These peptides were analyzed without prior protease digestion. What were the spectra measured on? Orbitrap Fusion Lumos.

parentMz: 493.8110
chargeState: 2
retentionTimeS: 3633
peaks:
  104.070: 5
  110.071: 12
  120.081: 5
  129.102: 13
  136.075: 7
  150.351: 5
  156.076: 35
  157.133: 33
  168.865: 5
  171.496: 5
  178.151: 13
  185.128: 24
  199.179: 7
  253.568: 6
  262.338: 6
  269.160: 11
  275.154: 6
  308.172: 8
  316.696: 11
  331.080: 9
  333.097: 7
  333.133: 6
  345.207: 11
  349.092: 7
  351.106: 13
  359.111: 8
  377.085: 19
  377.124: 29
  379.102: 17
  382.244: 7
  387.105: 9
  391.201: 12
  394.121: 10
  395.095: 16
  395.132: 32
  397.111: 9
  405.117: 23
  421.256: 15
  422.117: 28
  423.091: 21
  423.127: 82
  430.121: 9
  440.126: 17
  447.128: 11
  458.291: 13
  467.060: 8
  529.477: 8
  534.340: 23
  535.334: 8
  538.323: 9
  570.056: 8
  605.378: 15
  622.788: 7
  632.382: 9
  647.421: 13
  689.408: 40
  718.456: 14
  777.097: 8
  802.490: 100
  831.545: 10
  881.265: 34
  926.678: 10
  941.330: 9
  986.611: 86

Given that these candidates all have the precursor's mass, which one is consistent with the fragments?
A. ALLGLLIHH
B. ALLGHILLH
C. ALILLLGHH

B.

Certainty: 99%
Peak assignments:
m/z 802.490: y7
m/z 986.611: parent
m/z 689.408: y6
m/z 156.076: y1
m/z 157.133: a2
m/z 185.128: b2
m/z 421.256: int(LLGH)
m/z 605.378: b6
m/z 718.456: b7
m/z 458.291: y8(2+)
m/z 110.071: Imm-H
m/z 345.207: y6(2+)
m/z 269.160: y2
m/z 316.696: y5(2+)
m/z 831.545: b8
m/z 632.382: y5
m/z 308.172: int(LGH)
m/z 382.244: y3